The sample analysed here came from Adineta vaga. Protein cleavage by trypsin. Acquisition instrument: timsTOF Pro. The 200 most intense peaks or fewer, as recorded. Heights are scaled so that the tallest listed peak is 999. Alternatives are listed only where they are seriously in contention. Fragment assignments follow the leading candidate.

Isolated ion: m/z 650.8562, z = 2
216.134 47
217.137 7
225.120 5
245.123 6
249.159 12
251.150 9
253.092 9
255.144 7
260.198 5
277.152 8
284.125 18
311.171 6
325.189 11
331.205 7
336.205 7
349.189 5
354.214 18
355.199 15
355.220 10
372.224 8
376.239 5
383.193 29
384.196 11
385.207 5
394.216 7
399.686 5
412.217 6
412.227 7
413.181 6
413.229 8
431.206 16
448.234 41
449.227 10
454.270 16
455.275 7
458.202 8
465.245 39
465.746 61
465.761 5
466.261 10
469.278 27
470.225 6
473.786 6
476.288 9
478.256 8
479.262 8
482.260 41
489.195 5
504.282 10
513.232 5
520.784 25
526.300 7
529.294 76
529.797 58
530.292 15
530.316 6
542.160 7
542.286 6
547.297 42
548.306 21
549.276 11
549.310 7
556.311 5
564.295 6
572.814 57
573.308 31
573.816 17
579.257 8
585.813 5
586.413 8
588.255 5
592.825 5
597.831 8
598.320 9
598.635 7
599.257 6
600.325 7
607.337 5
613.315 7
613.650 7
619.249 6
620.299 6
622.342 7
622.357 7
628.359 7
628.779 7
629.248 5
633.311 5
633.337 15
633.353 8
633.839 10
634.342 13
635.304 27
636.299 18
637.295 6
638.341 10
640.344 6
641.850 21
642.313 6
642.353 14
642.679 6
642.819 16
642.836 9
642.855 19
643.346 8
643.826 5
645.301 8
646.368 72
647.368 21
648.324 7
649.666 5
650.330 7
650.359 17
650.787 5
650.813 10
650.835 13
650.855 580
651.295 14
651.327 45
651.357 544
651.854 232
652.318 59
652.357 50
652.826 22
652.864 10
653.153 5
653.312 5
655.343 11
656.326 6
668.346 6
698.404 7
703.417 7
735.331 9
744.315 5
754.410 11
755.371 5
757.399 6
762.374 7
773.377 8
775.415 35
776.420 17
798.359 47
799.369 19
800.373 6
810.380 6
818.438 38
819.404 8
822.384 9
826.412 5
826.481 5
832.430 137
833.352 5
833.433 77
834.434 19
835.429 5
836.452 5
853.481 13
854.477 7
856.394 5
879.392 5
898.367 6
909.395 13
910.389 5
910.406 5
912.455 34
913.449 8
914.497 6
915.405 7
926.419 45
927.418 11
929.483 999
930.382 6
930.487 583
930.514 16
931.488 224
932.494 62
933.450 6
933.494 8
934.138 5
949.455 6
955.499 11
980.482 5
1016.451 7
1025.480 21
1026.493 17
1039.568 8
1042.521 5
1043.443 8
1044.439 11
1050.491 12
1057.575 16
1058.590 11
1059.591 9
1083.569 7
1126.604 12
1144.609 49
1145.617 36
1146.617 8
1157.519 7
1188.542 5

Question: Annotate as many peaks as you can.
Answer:
448.234: y3 +WSR
547.297: y4 +V
646.368: y5 +V
775.415: y6 +E
832.430: y7 +G
929.483: y8 +P
465.245: y8 2+
1057.575: y9 +K
529.294: y9 2+
1144.609: y10 +S
572.814: y10 2+
622.342: y11 2+ +V
372.224: b4
469.278: b5 +P
526.300: b6 +G
655.343: b7 +E
754.410: b8 +V
853.481: b9 +V
1039.568: b10 +W
1126.604: b11 +S
245.123: y2-NH3
431.206: y3-NH3
628.359: y5-H2O
757.399: y6-H2O
912.455: y8-NH3
520.784: y9-NH3 2+
564.295: y10-NH3 2+
354.214: b4-H2O
355.199: b4-NH3
255.144: b6-NH3 2+
836.452: b9-NH3
216.134: a3
641.850: p-H2O 2+
650.855: p 2+
284.125: int. PGE
383.193: int. PGEV
385.207: int. GEVV
412.217: int. KPGE
482.260: int. PGEVV
668.346: int. PGEVVW
217.137: a3 M+1
384.196: int. PGEV M+1
529.797: y9 2+ M+1
642.353: p-H2O 2+ M+1
647.368: y5 M+1
651.357: p 2+ M+1
651.854: p 2+ M+2
652.357: p 2+ M+3
776.420: y6 M+1
833.433: y7 M+1
834.434: y7 M+2
854.477: b9 M+1
930.487: y8 M+1
931.488: y8 M+2
932.494: y8 M+3
1145.617: y10 M+1
1146.617: y10 M+2

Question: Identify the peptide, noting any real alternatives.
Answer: GVSKPGEVVWSR [near certain, 99%]

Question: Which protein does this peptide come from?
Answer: Fucose isomerase (EDS130_LOCUS31665, A0A815F439, Adineta ricciae), residues 429 to 440; the same sequence is also encoded elsewhere (other genes: 2).

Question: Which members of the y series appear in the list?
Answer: y3, y4, y5, y6, y7, y8, y9, y10 and y11.